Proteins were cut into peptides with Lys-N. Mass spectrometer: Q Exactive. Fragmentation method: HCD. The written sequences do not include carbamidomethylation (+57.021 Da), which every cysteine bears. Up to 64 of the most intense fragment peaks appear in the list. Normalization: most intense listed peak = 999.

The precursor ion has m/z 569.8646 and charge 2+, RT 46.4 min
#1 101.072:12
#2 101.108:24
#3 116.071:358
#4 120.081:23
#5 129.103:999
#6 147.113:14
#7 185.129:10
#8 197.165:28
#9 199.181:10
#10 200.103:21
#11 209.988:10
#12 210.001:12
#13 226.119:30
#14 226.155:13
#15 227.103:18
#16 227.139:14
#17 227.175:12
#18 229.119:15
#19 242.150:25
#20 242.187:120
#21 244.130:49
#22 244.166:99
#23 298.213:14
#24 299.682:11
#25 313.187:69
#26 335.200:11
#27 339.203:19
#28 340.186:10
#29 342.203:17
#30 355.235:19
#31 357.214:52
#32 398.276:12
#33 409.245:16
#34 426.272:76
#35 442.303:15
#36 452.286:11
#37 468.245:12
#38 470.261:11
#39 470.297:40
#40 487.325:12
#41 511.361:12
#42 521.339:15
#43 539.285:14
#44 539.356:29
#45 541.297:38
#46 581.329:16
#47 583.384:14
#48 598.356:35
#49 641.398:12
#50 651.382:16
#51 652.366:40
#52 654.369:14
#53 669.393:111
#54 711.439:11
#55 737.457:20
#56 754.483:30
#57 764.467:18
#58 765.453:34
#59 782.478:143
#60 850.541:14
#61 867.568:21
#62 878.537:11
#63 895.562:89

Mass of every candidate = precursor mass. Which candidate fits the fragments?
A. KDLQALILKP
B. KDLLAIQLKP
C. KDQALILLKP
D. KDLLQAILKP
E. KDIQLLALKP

Which one? D, KDLLQAILKP.

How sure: high, 99%
Identified fragments:
116.071  y1
244.166  y2
244.130  b2
357.214  b3
470.297  b4
598.356  b5
299.682  b5++
669.393  b6
335.200  b6++
782.478  b7
895.562  b8
226.155  y2-H2O
227.139  y2-NH3
226.119  b2-H2O
227.103  b2-NH3
339.203  b3-H2O
340.186  b3-NH3
452.286  b4-H2O
581.329  b5-NH3
651.382  b6-H2O
652.366  b6-NH3
764.467  b7-H2O
765.453  b7-NH3
878.537  b8-NH3
101.108  a1
442.303  a4
641.398  a6
754.483  a7
867.568  a8
185.129  int AI
199.181  int LL-CO
200.103  int QA
227.175  int LL
229.119  int DL
242.150  int LQ
242.187  int LK
298.213  int AIL
313.187  int LQA
342.203  int DLL
355.235  int LLQ
426.272  int LLQA
470.261  int DLLQ
101.072  Q immonium